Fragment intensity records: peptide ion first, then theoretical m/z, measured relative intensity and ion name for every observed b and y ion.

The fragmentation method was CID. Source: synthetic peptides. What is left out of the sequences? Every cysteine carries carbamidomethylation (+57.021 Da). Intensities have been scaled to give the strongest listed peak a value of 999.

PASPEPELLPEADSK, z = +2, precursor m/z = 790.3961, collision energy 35
234.1448 <60> "y2"
256.1292 <120> "b3"
349.1718 <20> "y3"
353.1819 <10> "b4"
420.2089 <70> "y4"
436.7398 <20> "y8^2+"
482.2245 <220> "b5"
549.7875 <380> "y10^2+"
614.3088 <20> "y11^2+"
646.3043 <949> "y6"
662.8352 <340> "y12^2+"
706.3512 <679> "y13^2+"
708.3199 <90> "b7"
741.8698 <120> "y14^2+"
759.3883 <280> "y7"
821.4039 <80> "b8"
872.4724 <90> "y8"
934.4880 <370> "b9"
1001.5150 <40> "y9"
1098.5677 <999> "y10"
1160.5834 <60> "b11"
1227.6104 <30> "y11"
1231.6205 <20> "b12"
1324.6631 <480> "y12"
1346.6475 <120> "b13"
1411.6951 <100> "y13"
1433.6794 <20> "b14"
1482.7322 <20> "y14"

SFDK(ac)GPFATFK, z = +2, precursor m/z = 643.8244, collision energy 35
235.1077 <90> "b2"
294.1812 <80> "y2"
350.1347 <80> "b3"
395.2289 <180> "y3"
466.2660 <100> "y4"
469.2607 <60> "y8^2+"
497.2375 <20> "b9^2+"
520.2402 <320> "b4"
526.7742 <619> "y9^2+"
570.7717 <10> "b10^2+"
577.2617 <150> "b5"
600.3084 <120> "y10^2+"
613.3344 <20> "y5"
710.3872 <330> "y6"
767.4086 <999> "y7"
821.3828 <50> "b7"
892.4199 <130> "b8"
937.5142 <200> "y8"
993.4677 <90> "b9"
1052.5411 <360> "y9"
1140.5360 <50> "b10"

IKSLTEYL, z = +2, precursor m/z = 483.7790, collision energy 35
242.1863 <310> "b2"
295.1652 <709> "y2"
329.2183 <40> "b3"
336.7000 <20> "b6^2+"
418.2316 <549> "b7^2+"
424.2078 <180> "y3"
427.2369 <110> "y7^2+"
442.3024 <360> "b4"
525.2555 <410> "y4"
543.3501 <240> "b5"
638.3396 <30> "y5"
672.3926 <639> "b6"
725.3716 <500> "y6"
835.4560 <999> "b7"
853.4666 <170> "y7"

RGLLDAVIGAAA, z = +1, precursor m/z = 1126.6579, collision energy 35
440.2980 <60> "b4"
555.3250 <999> "b5"
626.3621 <30> "b6"
725.4304 <40> "b7"
838.5145 <60> "b8"
895.5359 <60> "b9"
966.5731 <60> "b10"
1037.6102 <180> "b11"

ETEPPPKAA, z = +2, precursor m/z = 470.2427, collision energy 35
161.0921 <50> "y2"
231.0975 <70> "b2"
289.1870 <70> "y3"
290.6763 <719> "y6^2+"
355.1976 <60> "y7^2+"
360.1401 <460> "b3"
386.2398 <280> "y4"
390.2003 <400> "b7^2+"
405.7214 <40> "y8^2+"
425.7189 <949> "b8^2+"
483.2926 <330> "y5"
554.2457 <10> "b5"
580.3453 <999> "y6"
709.3879 <40> "y7"
779.3934 <60> "b7"
850.4305 <60> "b8"

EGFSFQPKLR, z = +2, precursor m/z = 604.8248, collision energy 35
288.2030 <107> "y2"
438.2585 <250> "y7^2+"
511.7927 <321> "y8^2+"
513.3508 <999> "y4"
540.3035 <464> "y9^2+"
641.4093 <357> "y5"
696.2988 <71> "b6"
788.4777 <250> "y6"
875.5098 <285> "y7"
1034.5305 <71> "b9"

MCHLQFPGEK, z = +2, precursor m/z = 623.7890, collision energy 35
276.1554 <30> "y2"
292.0784 <110> "b2"
333.1768 <30> "y3"
353.1819 <30> "y6^2+"
429.1373 <220> "b3"
430.2296 <500> "y4"
457.7042 <20> "b7^2+"
478.2534 <999> "y8^2+"
486.2149 <390> "b8^2+"
542.2214 <260> "b4"
550.7363 <190> "b9^2+"
558.2687 <280> "y9^2+"
577.2980 <350> "y5"
670.2800 <250> "b5"
705.3566 <370> "y6"
817.3484 <320> "b6"
818.4407 <559> "y7"
914.4011 <20> "b7"
955.4996 <539> "y8"
971.4226 <150> "b8"
1100.4652 <140> "b9"
1115.5303 <30> "y9"